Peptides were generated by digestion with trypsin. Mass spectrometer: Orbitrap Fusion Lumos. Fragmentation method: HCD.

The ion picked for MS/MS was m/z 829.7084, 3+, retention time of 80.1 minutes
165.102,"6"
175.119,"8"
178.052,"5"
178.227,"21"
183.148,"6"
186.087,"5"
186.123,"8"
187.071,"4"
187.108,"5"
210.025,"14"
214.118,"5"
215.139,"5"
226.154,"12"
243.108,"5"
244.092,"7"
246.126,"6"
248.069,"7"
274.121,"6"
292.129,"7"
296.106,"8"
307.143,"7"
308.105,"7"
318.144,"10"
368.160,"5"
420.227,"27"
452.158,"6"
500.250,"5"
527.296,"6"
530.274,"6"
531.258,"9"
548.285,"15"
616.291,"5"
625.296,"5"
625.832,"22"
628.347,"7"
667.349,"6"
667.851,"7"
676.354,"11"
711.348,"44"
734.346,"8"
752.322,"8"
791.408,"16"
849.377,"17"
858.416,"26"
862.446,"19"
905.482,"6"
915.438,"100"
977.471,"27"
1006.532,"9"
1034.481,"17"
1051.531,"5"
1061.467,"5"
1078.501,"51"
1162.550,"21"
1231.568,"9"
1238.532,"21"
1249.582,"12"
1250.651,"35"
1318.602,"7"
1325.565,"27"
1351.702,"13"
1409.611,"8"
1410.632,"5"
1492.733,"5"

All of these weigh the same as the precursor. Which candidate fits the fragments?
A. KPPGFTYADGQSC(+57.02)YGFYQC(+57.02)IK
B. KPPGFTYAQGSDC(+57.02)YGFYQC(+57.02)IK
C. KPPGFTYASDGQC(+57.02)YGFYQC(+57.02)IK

(A)
Compare the matched b and y ions: 18 for A, 15 for B and 15 for C.

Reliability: confident
Marked peaks: int. GQ 186.087 | int. AD 187.071 | b2 226.154 | int. ADG 244.092 | int. C(+57.02)I-CO 246.126 | int. SC(+57.02) 248.069 | int. C(+57.02)I 274.121 | int. YQ 292.129 | int. YGF 368.160 | y3 420.227 | int. YQC(+57.02) 452.158 | int. PPGFT 500.250 | b5 527.296 | y4-H2O 530.274 | y4-NH3 531.258 | y4 548.285 | b12-H2O++ 616.291 | b12++ 625.296 | b6 628.347 | y5 711.348 | b7 791.408 | y6 858.416 | b8 862.446 | y7 915.438 | b9 977.471 | y8-NH3 1061.467 | y8 1078.501 | b11 1162.550 | b12-H2O 1231.568 | y9 1238.532 | b12 1249.582 | y10 1325.565 | b13 1409.611